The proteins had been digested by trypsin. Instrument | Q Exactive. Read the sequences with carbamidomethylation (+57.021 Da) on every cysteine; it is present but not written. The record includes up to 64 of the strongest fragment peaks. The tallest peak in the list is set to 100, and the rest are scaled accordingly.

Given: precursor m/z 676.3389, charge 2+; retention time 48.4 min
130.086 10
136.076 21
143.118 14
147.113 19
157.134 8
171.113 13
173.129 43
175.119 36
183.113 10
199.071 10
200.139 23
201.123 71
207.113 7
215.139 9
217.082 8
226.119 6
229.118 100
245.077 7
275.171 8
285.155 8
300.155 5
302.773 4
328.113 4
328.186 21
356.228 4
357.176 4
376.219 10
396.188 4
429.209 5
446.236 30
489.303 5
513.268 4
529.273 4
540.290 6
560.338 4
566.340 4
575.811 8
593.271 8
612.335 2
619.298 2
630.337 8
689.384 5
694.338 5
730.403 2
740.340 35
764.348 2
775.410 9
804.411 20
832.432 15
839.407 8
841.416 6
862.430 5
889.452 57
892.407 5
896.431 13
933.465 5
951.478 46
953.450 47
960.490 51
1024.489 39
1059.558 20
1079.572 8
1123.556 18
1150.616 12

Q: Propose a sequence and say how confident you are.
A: VEVAGGVFM(ox)PSSR
Chance of being right: 99%
Could also be: nothing close

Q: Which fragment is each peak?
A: 175.119 -> y1, 446.236 -> y4, 593.271 -> y5, 740.340 -> y6, 839.407 -> y7, 896.431 -> y8, 953.450 -> y9, 1024.489 -> y10, 1123.556 -> y11, 229.118 -> b2, 328.186 -> b3, 513.268 -> b6, 612.335 -> b7, 429.209 -> y4-NH3, 529.273 -> y5-CH4SO, 775.410 -> y7-CH4SO, 832.432 -> y8-CH4SO, 889.452 -> y9-CH4SO, 960.490 -> y10-CH4SO, 1059.558 -> y11-CH4SO, 201.123 -> a2, 143.118 -> int VA-CO, 171.113 -> int VA, 285.155 -> int VAGG, 300.155 -> int EVA, 357.176 -> int EVAG
Further peaks fit a co-eluting peptide: SIAKFDEALTGAK (2+), giving 147.113 -> y1, 275.171 -> y3, 376.219 -> y4, 489.303 -> y5, 560.338 -> y6, 689.384 -> y7, 804.411 -> y8, 862.430 -> b8, 951.478 -> y9, 1079.572 -> y10, 1150.616 -> y11